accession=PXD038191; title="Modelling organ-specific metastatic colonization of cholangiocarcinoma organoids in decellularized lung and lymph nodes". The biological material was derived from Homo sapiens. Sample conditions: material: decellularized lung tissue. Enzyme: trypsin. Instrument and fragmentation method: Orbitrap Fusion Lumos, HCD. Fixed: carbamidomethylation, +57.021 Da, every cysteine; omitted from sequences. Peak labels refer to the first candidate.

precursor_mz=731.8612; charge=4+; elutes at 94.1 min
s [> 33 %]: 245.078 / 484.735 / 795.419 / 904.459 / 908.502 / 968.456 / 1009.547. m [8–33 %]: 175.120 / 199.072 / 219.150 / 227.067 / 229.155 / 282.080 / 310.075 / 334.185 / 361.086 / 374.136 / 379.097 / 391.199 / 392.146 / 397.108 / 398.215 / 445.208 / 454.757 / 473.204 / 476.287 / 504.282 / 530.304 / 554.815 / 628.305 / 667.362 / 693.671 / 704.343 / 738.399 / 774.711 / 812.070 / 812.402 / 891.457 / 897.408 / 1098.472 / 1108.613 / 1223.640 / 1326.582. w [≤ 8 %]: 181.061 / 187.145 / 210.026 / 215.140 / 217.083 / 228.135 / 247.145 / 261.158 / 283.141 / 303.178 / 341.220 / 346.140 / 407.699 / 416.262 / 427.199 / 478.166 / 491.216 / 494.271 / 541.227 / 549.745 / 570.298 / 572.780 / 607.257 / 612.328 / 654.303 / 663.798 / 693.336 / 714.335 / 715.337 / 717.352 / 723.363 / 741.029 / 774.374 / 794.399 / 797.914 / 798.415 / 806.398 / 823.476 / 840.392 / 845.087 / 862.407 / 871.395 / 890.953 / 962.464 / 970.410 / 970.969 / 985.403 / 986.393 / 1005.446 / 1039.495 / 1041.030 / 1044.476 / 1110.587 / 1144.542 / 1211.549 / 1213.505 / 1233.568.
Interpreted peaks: y1 (175.120); y2 (303.178); y3 (416.262); y4 (530.304); y5 (667.362); y5++ (334.185); y6 (738.399); y7 (795.419); y7++ (398.215); y8 (908.502); y8++ (454.757); y9 (1009.547); y10 (1108.613); y10++ (554.815); y11 (1223.640); y11++ (612.328); y15++ (797.914); y16++ (890.953); y17++ (970.969); y18++ (1039.495); y18+++ (693.336); y21+++ (774.374); y22+++ (812.070); y23+++ (845.087); b2 (245.078); b3 (392.146); b4 (491.216); y17-NH3++ (962.464); b2-H2O (227.067); b3-H2O (374.136); b4-H2O (473.204); a2 (217.083); y18+++ iso1 (693.671); y21+++ iso1 (774.711); y15++ iso1 (798.415); y22+++ iso1 (812.402); y16++ iso1 (891.457)
Suggested sequence: EDFVLTAAHCWGSNIN[+0.9840]VTLGAHNIQR
Chance of being right: 98%
PTMs: deamidation on N16 | Chemical formula: C127H194N38O40S | Precursor mass error: +4.2 ppm | Bonds covered: 19 of 25 | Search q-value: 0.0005 | Protein: Cathepsin G (CTSG, P08311) | Protein positions: 56-81 | Taxon: Homo sapiens | Observed mass: 2923.416 Da